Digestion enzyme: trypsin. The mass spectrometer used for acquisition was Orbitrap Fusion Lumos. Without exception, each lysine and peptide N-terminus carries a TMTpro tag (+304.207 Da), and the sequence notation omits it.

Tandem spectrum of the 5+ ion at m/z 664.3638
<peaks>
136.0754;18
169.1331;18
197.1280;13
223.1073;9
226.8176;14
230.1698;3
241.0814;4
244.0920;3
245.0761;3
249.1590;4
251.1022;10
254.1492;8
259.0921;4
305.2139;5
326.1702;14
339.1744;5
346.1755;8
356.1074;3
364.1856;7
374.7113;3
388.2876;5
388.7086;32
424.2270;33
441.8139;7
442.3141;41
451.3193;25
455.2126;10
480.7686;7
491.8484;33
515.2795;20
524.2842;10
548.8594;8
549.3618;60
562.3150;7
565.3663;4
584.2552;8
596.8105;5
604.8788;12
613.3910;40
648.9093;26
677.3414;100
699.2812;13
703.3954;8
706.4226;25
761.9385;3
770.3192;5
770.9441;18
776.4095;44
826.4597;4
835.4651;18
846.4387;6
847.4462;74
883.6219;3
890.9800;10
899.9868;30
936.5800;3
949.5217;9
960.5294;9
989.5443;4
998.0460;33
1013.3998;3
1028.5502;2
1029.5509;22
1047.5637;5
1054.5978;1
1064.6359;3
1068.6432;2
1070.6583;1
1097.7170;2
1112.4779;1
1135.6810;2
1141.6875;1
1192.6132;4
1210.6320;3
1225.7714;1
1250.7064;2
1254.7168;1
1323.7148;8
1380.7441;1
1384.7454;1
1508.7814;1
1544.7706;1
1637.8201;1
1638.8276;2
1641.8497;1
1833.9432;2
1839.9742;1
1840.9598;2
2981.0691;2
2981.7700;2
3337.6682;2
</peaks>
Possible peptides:
* EGADVAISYLPVEEEDAQDVKK (prob. 99%)
Molecular formula: C128[13C]21H240N28[15N]6O49; Cleavages seen: 19 of 21; Measured neutral mass: 3316.783 Da; Stretches of unproven order: E1-A3
Annotated peaks:
- y_1, 451.3193
- y_2, 883.6219
- y_2^2, 442.3141
- y_3^2, 491.8484
- y_4, 1097.7170
- y_4^2, 549.3618
- y_5, 1225.7714
- y_5^2, 613.3910
- y_6^2, 648.9093
- y_7^2, 706.4226
- y_8^2, 770.9441
- y_9^2, 835.4651
- y_10^2, 899.9868
- y_11^2, 949.5217
- y_12^2, 998.0460
- y_13^2, 1054.5978
- y_13^3, 703.3954
- b_3, 562.3150
- b_4, 677.3414
- b_5, 776.4095
- b_6, 847.4462
- b_7, 960.5294
- b_8, 1047.5637
- b_9, 1210.6320
- b_10, 1323.7148
- y_5-17^2, 604.8788
- y_8-18^2, 761.9385
- y_9-18^2, 826.4597
- y_10-18^2, 890.9800
- b_8-18, 1029.5509
- b_9-18, 1192.6132
- internal PV-28, 169.1331
- internal PV, 197.1280
- internal SY-28, 223.1073
- internal EE-18, 241.0814
- internal QD, 244.0920
- internal ED, 245.0761
- internal SY, 251.1022
- internal EE, 259.0921
- internal PVE, 326.1702
- internal ISY-18, 346.1755
- internal ISY, 364.1856
- internal PVEE, 455.2126
- internal PVEEE, 584.2552
- internal PVEEED, 699.2812
- Y immonium, 136.0754
- cleaved tag, 305.2139